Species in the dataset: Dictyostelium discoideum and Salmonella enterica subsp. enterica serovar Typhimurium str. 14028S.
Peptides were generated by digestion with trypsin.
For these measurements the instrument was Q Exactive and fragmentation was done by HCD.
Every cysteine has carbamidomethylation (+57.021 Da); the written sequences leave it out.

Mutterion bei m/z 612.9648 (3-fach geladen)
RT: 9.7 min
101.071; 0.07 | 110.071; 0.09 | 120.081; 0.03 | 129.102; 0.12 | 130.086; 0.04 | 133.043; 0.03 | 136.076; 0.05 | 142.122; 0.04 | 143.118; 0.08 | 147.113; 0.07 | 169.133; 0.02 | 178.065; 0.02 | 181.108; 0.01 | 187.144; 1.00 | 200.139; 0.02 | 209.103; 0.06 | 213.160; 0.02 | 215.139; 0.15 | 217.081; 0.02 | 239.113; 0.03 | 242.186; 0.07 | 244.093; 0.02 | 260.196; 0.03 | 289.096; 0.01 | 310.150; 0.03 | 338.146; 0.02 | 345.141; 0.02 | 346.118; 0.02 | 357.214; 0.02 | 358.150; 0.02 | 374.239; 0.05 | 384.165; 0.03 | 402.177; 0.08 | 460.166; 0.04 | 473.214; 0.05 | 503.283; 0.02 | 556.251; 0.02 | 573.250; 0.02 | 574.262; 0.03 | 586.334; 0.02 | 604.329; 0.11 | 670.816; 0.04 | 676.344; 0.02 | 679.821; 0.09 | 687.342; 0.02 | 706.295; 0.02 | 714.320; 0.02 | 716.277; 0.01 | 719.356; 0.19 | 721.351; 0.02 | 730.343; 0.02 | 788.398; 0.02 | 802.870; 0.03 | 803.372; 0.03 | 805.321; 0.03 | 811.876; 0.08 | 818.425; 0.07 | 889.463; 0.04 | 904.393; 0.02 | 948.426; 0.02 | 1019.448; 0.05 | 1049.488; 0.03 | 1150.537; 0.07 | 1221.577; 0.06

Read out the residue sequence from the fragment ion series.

The precursor sits at m/z 612.9648 with charge 3+, so the neutral mass is 1835.873 Da.

y ladder, read from the C-terminal end, beginning with water plus a proton (19.018):
y1 147.113: +128.095 = K
y2 260.196: +113.083 = L/I
y3 374.239: +114.043 = N
y4 503.283: +129.044 = E
y5 604.329: +101.046 = T
y6 719.356: +115.027 = D
y7 818.425: +99.069 = V
y8 889.463: +71.038 = A
y9 1049.488: +160.025 = C(+57.02)
y10 1150.537: +101.049 = T
y11 1221.577: +71.040 = A
Going from the last y ion to the whole peptide (MH+): 615.30 = a gap of unknown composition

b ladder as read from the N-terminus, with a proton (1.007) as the base:
b2 215.139: +214.132 = a gap (could be L/I + T, in either order)
b? 687.342: +472.203 = a gap of unknown composition
b? 788.398: +101.056 = T
b? 948.426: +160.028 = C(+57.02)

From b 215.139, y 1221.577 and the neutral mass: 401.17 = a gap of unknown composition

Combined: [214.132][401.17]ATCAVDTENLK. These steps give only the mass of each gap. Any L could be I.

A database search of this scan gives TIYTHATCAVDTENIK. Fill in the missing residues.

The gap of 214.132 is TI, calculated 214.132.
The gap of 401.17 is YTH, calculated 401.170.
Whole peptide: calculated 1835.872 Da, measured 1835.873.

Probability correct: 99%
Explained peaks: imm H (110.071), y1-H2O (129.102), y1-NH3 (130.086), imm C(cam) (133.043), imm Y (136.076), y1 (147.113), internal-HA-CO (181.108), a2 (187.144), internal-HA (209.103), b2 (215.139), internal-DT (217.081), internal-TH (239.113), y2-H2O (242.186), internal-EN (244.093), y2 (260.196), internal-THA (310.150), internal-TEN (345.141), y3-NH3 (357.214), y3 (374.239), internal-YTH-H2O (384.165), internal-YTH (402.177), internal-DTEN (460.166), internal-YTHA (473.214), y4 (503.283), y5 (604.329), y12-H2O^2+ (670.816), y12^2+ (679.821), b6 (687.342), y6 (719.356), y13^2+ (730.343), b7 (788.398), y14-H2O^2+ (802.870), y14-H2O^2+ isotope (803.372), y14^2+ (811.876), y7 (818.425), y8 (889.463), b8 (948.426), y9 (1049.488), y10 (1150.537), y11 (1221.577)